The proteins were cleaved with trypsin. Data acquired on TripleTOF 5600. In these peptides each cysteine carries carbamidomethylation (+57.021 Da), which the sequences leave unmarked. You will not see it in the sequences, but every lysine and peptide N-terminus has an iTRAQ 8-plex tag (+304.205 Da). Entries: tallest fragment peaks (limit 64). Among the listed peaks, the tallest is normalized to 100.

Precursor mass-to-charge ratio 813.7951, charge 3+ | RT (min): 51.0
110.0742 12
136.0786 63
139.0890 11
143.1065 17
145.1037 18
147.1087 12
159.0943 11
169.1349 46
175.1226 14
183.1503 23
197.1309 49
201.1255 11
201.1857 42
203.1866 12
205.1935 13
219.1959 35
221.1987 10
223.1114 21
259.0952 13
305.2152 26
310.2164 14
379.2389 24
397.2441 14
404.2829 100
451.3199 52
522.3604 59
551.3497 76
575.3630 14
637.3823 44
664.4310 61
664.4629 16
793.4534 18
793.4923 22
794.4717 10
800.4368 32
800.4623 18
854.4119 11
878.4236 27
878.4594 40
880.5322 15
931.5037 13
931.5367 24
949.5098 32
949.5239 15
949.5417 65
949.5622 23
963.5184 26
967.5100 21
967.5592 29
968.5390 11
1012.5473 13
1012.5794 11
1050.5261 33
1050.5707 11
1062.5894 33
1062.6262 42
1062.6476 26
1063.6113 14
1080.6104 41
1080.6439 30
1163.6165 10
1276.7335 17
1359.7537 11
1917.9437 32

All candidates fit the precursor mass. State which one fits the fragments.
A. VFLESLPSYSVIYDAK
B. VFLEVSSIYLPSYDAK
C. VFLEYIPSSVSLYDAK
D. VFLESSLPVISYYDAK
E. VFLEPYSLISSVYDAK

Answer: D (VFLESSLPVISYYDAK). b and y ions matched to peaks: 8 for A, 7 for B, 7 for C, 14 for D and 7 for E.

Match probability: 99%
Assigned peaks: 451.3199 -> y1; 522.3604 -> y2; 637.3823 -> y3; 800.4368 -> y4; 963.5184 -> y5; 1050.5261 -> y6; 1163.6165 -> y7; 1359.7537 -> y9; 404.2829 -> b1; 551.3497 -> b2; 664.4310 -> b3; 967.5592 -> b6; 1080.6104 -> b7; 1276.7335 -> b9; 949.5239 -> b6-H2O; 1062.6262 -> b7-H2O; 201.1255 -> internal-SL; 397.2441 -> internal-SLPV; 136.0786 -> immonium Y; 305.2152 -> cleaved tag